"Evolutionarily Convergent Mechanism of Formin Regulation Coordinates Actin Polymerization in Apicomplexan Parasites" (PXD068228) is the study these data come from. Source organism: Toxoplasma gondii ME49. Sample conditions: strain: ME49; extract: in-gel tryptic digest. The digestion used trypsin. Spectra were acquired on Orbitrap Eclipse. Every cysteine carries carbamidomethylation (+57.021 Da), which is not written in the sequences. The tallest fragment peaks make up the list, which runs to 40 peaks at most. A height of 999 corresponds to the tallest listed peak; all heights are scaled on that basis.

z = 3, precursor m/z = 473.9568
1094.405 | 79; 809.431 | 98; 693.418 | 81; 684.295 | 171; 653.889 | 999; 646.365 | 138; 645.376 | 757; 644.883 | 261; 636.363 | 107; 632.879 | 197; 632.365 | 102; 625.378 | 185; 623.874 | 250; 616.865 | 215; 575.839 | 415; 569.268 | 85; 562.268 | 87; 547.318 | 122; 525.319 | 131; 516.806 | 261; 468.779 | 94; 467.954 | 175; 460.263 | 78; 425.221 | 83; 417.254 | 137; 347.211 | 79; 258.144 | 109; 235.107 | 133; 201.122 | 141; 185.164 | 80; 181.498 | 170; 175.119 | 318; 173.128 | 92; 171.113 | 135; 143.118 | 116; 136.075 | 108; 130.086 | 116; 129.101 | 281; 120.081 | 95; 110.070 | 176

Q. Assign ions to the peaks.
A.
175.12	y(1)
693.42	y(6)
347.21	y(6)²⁺
468.78	y(8)²⁺
525.32	y(9)²⁺
625.38	y(11)²⁺
417.25	y(11)³⁺
653.89	y(12)²⁺
171.11	b(2)
258.14	b(3)
460.26	y(8)-NH3²⁺
516.81	y(9)-NH3²⁺
616.87	y(11)-NH3²⁺
644.88	y(12)-H2O²⁺
645.38	y(12)-NH3²⁺
143.12	a(2)
467.95	p-H2O³⁺
173.13	SI-CO internal
201.12	SI internal

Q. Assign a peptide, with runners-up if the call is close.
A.
  IGSIISRPPRPAR [0.99]